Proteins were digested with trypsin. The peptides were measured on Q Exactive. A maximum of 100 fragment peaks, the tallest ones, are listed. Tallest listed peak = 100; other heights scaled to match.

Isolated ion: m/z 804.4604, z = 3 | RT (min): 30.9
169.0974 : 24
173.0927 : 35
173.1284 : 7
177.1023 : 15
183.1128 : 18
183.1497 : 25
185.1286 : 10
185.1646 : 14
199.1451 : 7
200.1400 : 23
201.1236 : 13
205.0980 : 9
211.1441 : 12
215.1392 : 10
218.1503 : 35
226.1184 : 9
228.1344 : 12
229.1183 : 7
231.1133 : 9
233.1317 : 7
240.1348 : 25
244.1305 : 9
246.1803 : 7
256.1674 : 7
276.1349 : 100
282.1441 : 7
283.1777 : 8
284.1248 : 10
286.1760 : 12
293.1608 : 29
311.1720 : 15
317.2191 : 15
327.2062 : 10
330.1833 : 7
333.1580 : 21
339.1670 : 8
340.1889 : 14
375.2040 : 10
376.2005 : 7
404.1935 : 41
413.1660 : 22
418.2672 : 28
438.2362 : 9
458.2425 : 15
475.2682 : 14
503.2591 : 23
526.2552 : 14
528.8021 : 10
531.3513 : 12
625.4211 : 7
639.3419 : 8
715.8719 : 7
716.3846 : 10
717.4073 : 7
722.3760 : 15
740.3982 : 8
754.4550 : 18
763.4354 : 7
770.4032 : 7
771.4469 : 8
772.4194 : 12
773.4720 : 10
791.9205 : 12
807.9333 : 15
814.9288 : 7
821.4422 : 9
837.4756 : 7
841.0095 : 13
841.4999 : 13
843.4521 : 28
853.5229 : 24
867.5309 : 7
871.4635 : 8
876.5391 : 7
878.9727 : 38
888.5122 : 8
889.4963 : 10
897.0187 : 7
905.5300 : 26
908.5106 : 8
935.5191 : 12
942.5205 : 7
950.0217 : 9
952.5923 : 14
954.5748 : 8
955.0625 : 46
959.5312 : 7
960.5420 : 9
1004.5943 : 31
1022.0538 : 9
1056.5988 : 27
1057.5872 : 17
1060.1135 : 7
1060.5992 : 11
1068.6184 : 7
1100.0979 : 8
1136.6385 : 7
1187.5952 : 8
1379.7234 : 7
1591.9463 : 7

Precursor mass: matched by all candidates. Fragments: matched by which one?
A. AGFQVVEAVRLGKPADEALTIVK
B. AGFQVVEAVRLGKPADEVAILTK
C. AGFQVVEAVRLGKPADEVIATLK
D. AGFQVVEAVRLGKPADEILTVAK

D: AGFQVVEAVRLGKPADEILTVAK.

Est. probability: 99%
Assignments: 276.1349 = b3, 955.0625 = y18^2, 404.1935 = b4, 218.1503 = y2, 1004.5943 = y19^2, 418.2672 = y4, 1056.5988 = y10, 905.5300 = y17^2, 503.2591 = b5, 200.1400 = y2-18, 413.1660 = PADE internal, 333.1580 = GFQ internal, 1057.5872 = b10, 317.2191 = y3, 526.2552 = PADEI internal, 475.2682 = a5, 201.1236 = y2-17, 841.0095 = y16^2, 531.3513 = y5, 528.8021 = y10^2, 284.1248 = PAD internal, 327.2062 = QVV internal, 773.4720 = y7, 375.2040 = FQV internal, 960.5420 = y9 M+1, 283.1777 = GKP internal, 888.5122 = y8, 959.5312 = y9, 376.2005 = a4, 942.5205 = y9-17, 897.0187 = y17-17^2, 1591.9463 = y15-18, 1068.6184 = y20^2, 1060.1135 = y20-17^2